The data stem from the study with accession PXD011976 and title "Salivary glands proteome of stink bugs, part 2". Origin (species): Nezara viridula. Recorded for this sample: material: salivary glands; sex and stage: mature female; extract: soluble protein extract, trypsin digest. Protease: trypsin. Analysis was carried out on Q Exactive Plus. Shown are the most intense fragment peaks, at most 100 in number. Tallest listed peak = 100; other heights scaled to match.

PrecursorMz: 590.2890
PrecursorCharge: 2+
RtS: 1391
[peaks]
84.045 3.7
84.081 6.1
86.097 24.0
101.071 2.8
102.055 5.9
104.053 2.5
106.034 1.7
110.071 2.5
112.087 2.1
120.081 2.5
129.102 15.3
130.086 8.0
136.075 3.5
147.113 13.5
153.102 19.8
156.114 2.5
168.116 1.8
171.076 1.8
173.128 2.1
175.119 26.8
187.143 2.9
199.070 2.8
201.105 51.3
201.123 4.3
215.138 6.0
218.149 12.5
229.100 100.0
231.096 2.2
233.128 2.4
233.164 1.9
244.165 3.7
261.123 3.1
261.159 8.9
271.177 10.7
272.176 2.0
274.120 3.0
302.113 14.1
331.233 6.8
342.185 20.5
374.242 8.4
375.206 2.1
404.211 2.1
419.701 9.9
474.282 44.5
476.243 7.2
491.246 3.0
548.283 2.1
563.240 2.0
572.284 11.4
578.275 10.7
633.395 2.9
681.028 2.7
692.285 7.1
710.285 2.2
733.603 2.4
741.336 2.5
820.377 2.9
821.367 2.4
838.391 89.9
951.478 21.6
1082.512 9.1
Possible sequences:
1. PMLPYSSQEK, confident
Modified residues: none
Chemical formula: C52H82N12O17S
Mass error: -0.6 ppm
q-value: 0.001
Protein match: Cell division cycle and apoptosis regulator protein 1 (NEZAVI_LOCUS13907, A0A9P0HPG6)
Location: 929-938
Organism: Nezara viridula
Precursor neutral mass: 1178.563 Da
Peak labels: 229.100 is b(2); 838.391 is y(7); 201.105 is a(2); 86.097 is imm(L/I); 951.478 is y(8); 342.185 is b(3); 129.102 is y(1)-H2O; 147.113 is y(1); 578.275 is y(5); 419.701 is y(7)++; 1082.512 is y(9); 130.086 is y(1)-NH3; 476.243 is y(8)++; 692.285 is internal-PYSSQE; 84.081 is imm(K-NH3); 102.055 is imm(E); 84.045 is imm(E-H2O); 136.075 is imm(Y); 261.123 is internal-PY; 491.246 is y(4); 820.377 is y(7)-H2O; 101.071 is imm(Q); 741.336 is y(6); 104.053 is imm(M); 821.367 is y(7)-NH3; 233.128 is internal-PY-CO; 404.211 is y(3)